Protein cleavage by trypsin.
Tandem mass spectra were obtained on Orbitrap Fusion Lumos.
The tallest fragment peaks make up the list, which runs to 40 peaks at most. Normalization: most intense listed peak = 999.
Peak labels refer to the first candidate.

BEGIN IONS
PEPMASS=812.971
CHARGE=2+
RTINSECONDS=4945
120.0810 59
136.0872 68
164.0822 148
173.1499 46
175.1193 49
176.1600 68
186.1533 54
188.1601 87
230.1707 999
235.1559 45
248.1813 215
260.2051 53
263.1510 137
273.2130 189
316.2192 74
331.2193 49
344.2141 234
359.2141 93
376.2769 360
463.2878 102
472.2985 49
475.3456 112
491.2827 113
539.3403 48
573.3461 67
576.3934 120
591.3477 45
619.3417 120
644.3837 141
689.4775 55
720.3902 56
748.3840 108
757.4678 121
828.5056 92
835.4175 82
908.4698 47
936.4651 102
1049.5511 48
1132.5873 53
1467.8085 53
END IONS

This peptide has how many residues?
Residue count: 10.

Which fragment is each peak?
[(376.2769, "y1 +K(+229.16)"), (475.3456, "y2 +V"), (576.3934, "y3 +T"), (689.4775, "y4 +L"), (344.2141, "b1 +(+229.16)-N"), (491.2827, "b2 +F"), (619.3417, "b3 +Q"), (748.3840, "b4 +E"), (835.4175, "b5 +S"), (936.4651, "b6 +T"), (1049.5511, "b7 +L"), (1132.5873, "b8-H2O"), (316.2192, "a1"), (463.2878, "a2"), (591.3477, "a3"), (720.3902, "a4"), (908.4698, "a6"), (120.0810, "imm(F)"), (230.1707, "cleaved tag")]

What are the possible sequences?
(+229.16)-NFQESTLTVK(+229.16)
Confidence in the match: 0.99